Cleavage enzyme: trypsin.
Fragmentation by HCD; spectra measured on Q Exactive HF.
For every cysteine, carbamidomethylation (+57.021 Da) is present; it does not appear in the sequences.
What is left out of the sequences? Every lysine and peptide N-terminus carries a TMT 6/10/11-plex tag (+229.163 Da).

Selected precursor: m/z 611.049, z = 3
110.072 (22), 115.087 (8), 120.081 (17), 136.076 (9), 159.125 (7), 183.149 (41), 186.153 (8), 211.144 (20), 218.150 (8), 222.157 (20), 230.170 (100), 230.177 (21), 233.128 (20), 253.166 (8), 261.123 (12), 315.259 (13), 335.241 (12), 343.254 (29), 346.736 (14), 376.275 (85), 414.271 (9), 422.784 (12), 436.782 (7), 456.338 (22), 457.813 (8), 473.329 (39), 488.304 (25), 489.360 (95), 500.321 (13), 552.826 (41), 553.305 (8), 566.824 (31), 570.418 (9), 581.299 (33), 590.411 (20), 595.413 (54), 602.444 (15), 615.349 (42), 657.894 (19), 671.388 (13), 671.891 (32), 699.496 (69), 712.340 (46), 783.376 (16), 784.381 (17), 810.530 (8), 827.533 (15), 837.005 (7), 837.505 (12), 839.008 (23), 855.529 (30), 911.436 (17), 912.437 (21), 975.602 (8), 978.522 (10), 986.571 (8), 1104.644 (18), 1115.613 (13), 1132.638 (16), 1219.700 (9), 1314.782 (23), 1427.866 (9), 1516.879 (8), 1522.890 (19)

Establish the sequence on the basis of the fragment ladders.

Precursor record: m/z 611.049 | charge 3+ | neutral mass 1830.125 Da.

For the y series, read from the C-terminus and start from water plus a proton (19.018):
y1 376.275: +357.257 = K(+229.16)
y2 489.360: +113.085 = L/I
y3 602.444: +113.084 = L/I
y4 699.496: +97.052 = P
y(n) 1219.700: +520.204 = a gap that this step does not resolve
Step from the final y ion to the whole peptide (MH+): 611.43 = a gap that this step does not resolve

The b ions, taken from the N-terminus, build up from a proton (1.007):
b1 343.254: +342.247 = L/I with the terminal +229.16
b2 456.338: +113.084 = L/I
b(n) 1132.638: +676.300 = a gap that this step does not resolve

From b 456.338, y 1219.700 and the neutral mass: 156.10 = R

Sequence with mass gaps: LLR(520.204 Da)PLLK. L stands for leucine or isoleucine, which have the same mass.

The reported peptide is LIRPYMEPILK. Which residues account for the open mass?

PYME accounts for the 520.204 gap (calc. 520.199).
Its calculated mass is 1830.121 Da, and the precursor gives 1830.125.

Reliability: 0.99
Marked peaks: 136.076 immonium Y, 183.149 internal-PI-CO, 211.144 internal-PI, 230.170 tag ion, 233.128 internal-PY-CO, 261.123 internal-PY, 315.259 a1, 343.254 b1, 346.736 b4-NH3++, 376.275 y1, 436.782 b5++, 456.338 b2, 489.360 y2, 566.824 b7++, 595.413 b3-NH3, 602.444 y3, 615.349 b8++, 671.891 b9++, 699.496 y4, 810.530 y5-H2O, 855.529 b5-NH3, 986.571 b6-NH3, 1104.644 a7, 1115.613 b7-NH3, 1132.638 b7, 1219.700 y8